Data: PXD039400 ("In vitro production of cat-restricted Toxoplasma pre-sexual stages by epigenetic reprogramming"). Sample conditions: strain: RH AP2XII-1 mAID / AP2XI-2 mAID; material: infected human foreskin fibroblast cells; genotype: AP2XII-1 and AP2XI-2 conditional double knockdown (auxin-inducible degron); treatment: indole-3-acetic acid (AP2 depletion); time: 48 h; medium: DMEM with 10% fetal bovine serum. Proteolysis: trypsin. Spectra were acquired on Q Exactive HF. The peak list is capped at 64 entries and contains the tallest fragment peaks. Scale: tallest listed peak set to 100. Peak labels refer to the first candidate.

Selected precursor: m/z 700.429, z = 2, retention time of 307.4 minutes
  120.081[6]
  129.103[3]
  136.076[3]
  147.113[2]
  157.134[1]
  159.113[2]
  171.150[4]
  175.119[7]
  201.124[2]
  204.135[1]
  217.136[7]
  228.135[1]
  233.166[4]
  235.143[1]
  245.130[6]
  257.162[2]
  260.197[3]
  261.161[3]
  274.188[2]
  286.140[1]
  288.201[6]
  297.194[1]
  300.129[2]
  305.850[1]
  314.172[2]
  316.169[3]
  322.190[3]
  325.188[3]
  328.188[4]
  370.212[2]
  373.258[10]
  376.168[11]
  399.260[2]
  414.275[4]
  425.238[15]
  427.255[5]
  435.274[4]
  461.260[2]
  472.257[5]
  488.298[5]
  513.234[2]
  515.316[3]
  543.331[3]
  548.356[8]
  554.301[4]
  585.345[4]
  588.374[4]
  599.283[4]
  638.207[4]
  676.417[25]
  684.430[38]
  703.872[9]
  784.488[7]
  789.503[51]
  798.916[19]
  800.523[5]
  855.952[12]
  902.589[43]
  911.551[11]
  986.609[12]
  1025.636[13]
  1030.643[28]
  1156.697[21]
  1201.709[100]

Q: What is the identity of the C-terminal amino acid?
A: Arginine (R)

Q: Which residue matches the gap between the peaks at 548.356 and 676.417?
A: Observed difference: 128.061. Matching residue: glutamine (Q). Residue mass: 128.059.

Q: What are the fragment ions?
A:
  175.119 y1 +R
  322.190 y2 +F
  435.274 y3 +I
  548.356 y4 +I
  676.417 y5 +Q
  789.503 y6 +L
  902.589 y7 +L
  1030.643 y8 +Q
  1201.709 y10 +GN
  370.212 b4
  171.150 a2
  233.166 internal IF-CO
  261.161 internal IF
  300.129 internal GNQ
  120.081 imm(F)

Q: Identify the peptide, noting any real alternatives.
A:
1. VVGNQLLQIIFR, 99%

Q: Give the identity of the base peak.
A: The peak at m/z 1201.709 is the ion y10, which here means the last 10 residues (GNQLLQIIFR), charge 1+.